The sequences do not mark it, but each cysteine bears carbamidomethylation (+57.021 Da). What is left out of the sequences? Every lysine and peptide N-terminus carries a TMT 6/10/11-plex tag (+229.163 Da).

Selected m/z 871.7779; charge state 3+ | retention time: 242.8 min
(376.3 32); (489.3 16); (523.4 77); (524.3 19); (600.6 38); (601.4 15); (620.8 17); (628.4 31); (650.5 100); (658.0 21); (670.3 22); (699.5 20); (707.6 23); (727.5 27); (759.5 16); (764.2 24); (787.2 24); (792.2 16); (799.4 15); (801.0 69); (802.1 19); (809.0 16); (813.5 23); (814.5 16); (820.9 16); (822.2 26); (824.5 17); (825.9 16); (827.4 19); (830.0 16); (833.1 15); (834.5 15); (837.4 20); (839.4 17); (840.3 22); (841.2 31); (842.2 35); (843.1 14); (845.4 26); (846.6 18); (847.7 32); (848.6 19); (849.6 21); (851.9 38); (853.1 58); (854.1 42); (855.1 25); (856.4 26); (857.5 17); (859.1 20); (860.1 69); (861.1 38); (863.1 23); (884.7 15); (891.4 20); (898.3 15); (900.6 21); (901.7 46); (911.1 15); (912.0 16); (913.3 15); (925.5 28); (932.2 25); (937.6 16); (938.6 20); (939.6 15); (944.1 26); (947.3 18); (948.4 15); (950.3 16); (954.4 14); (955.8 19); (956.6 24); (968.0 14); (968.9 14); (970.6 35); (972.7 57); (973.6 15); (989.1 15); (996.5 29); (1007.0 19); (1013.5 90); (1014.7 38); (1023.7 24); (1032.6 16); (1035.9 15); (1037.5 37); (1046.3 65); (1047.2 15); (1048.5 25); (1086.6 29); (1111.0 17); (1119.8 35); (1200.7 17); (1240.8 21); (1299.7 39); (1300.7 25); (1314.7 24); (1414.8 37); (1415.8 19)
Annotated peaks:
m/z 376.3: y1
m/z 523.4: y2
m/z 670.3: y3
m/z 727.5: y4
m/z 956.6: y6
m/z 1013.5: y7
m/z 1314.7: y9
m/z 658.0: y9++
m/z 707.6: y10++
m/z 628.4: b3
m/z 699.5: b4
m/z 813.5: b5
m/z 900.6: b6
m/z 1086.6: b7
m/z 1200.7: b8
m/z 1299.7: b9
m/z 650.5: b9++
m/z 1414.8: b10
m/z 801.0: b11++
m/z 944.1: b14++
m/z 972.7: b15++
m/z 1046.3: b16++
m/z 1119.8: b17++
m/z 824.5: y5-NH3
m/z 600.6: y8++ or a3
m/z 524.3: y2 M+1
m/z 1014.7: y7 M+1
m/z 1300.7: b9 M+1
m/z 1415.8: b10 M+1
Hits:
1. WLVANSWNVDWGDNGFFK (0.99)
PTMs: only the fixed ones
Formula: C119[13C]8H175N27[15N]2O31
Calculated monoisotopic mass: 2612.3218 Da
Matched intensity: 40%
Bonds covered: 14 of 17
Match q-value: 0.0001
Protein: Cathepsin B (Ctsb, P00787)
Position in protein: 294-311
Order not shown by the fragments: W1-V3, D13-N14

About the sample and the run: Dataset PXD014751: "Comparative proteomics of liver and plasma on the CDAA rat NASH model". Derived from Rattus norvegicus. Recorded for this sample: strain: Han Wistar (RjHan:WI); time: 12 weeks on diet; diet: CDAA and CSAA animals mixed in one TMT plex. The proteins were cleaved with trypsin. The peptide ions were fragmented by CID; the mass spectrometer was Orbitrap Fusion Lumos. The fragment scans are low resolution (about ±0.5 m/z).